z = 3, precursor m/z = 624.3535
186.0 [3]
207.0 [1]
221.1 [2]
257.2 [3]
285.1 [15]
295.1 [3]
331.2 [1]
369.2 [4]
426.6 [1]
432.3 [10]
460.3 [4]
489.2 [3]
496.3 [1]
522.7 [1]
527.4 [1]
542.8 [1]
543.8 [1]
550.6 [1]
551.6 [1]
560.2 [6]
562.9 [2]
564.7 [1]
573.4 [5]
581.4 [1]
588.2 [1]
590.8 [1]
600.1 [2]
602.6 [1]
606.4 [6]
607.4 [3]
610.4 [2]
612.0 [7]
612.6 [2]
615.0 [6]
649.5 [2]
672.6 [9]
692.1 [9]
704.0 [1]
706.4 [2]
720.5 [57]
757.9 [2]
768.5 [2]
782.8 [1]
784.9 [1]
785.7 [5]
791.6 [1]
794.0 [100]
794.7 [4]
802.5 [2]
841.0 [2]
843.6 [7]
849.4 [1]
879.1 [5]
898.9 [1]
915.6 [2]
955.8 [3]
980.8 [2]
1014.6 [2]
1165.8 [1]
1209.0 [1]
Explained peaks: 460.3 -> y4; 573.4 -> y5; 672.6 -> y6; 955.8 -> y9; 612.0 -> y12 2+; 692.1 -> y13 2+; 720.5 -> y14 2+; 794.0 -> y15 2+; 843.6 -> y16 2+; 879.1 -> y17 2+; 186.0 -> b2; 285.1 -> b3; 432.3 -> b4; 489.2 -> b5; 649.5 -> b6; 257.2 -> a3
Peptide candidates:
* [Carbamyl]-AAVFGC[Carbamidomethyl]GPIGLLVIEALK (85%)
* something else (15%)
Precursor error: +0.0 ppm
Intensity explained: 73%
Bond coverage: 10 of 17
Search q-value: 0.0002
Precursor neutral mass: 1870.039 Da
Order not shown by the fragments: G7-I9, G10-L12, E15-K18

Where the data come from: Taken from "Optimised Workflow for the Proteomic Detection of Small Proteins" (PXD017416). Sample from Bacillus subtilis subsp. subtilis str. 168. The sample: strain: 168 trp+; material: cells; extract: Lys-C digest; method: LTQ Orbitrap Elite, CID. The fragments were produced by CID. Fragment masses are of low resolution, good to about 0.5 m/z.